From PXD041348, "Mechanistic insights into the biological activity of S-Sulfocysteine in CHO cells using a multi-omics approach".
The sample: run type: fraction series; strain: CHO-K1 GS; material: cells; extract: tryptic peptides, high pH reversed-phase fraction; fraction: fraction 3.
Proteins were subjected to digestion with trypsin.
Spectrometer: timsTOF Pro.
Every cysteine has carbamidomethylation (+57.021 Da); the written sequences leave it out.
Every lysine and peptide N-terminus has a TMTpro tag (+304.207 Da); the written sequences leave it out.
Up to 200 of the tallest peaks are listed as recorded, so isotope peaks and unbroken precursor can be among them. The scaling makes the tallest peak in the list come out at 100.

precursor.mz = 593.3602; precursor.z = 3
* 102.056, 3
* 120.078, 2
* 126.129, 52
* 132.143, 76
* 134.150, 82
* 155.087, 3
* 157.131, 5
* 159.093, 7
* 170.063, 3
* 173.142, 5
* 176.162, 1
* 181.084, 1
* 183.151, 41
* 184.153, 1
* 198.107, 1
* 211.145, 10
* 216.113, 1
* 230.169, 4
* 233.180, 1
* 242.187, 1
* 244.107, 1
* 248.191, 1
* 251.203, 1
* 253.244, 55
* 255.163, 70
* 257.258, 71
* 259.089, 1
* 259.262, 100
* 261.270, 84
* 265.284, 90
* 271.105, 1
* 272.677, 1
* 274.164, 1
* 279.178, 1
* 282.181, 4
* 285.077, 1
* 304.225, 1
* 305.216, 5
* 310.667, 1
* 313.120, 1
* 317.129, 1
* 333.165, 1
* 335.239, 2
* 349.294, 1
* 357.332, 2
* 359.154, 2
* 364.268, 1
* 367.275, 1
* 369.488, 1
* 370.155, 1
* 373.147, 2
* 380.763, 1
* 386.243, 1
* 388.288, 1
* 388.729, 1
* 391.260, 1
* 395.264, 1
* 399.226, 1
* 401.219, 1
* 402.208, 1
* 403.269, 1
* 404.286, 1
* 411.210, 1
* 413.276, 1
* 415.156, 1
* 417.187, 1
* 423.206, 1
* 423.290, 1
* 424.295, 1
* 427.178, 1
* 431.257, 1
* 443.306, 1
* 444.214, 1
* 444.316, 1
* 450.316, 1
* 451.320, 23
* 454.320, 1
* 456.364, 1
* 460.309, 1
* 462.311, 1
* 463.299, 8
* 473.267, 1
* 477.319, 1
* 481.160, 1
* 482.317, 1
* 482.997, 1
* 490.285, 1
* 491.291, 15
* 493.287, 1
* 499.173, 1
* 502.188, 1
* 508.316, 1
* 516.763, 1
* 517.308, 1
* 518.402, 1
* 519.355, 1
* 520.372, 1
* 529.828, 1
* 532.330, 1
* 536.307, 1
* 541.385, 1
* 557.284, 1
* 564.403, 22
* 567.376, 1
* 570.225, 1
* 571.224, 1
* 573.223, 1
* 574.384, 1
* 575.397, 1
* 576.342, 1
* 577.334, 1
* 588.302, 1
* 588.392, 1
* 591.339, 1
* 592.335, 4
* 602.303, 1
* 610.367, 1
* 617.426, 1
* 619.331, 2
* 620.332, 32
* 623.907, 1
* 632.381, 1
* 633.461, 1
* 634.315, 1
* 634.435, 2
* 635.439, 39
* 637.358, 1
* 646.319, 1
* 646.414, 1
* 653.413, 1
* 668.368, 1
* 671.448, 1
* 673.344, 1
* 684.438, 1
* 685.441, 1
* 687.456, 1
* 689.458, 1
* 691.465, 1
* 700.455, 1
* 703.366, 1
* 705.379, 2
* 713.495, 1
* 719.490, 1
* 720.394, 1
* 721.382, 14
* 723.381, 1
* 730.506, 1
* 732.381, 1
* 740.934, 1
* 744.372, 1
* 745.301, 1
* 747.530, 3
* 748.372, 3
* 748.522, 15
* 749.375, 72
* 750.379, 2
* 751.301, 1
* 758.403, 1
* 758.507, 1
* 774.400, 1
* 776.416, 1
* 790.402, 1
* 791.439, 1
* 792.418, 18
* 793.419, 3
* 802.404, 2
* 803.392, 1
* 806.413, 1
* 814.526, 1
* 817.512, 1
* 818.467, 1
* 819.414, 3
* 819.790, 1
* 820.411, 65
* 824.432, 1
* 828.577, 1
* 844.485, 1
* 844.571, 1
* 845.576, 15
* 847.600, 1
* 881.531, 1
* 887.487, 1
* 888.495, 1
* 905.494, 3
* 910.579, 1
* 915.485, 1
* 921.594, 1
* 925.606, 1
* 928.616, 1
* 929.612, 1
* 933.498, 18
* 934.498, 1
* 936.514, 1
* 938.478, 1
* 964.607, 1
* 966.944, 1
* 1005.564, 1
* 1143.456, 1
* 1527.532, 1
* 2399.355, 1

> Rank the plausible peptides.
WEEAIPLALK
Chance of being right: 99%

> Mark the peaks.
m/z 102.06: immonium E
m/z 126.13: reporter ion
m/z 132.14: reporter ion
m/z 134.15: reporter ion
m/z 159.09: immonium W
m/z 282.18: int(AIP)
m/z 305.22: tag ion
m/z 395.26: int(AIPL)
m/z 423.29: y5 2+
m/z 451.32: y1
m/z 463.30: a1
m/z 491.29: b1
m/z 564.40: y2
m/z 617.43: y3-H2O
m/z 620.33: b2
m/z 635.44: y3
m/z 721.38: a3
m/z 748.52: y4
m/z 749.38: b3
m/z 750.38: b3 iso1
m/z 792.42: a4
m/z 793.42: a4 iso1
m/z 802.40: b4-H2O
m/z 820.41: b4
m/z 845.58: y5
m/z 915.49: b5-H2O
m/z 933.50: b5
m/z 934.50: b5 iso1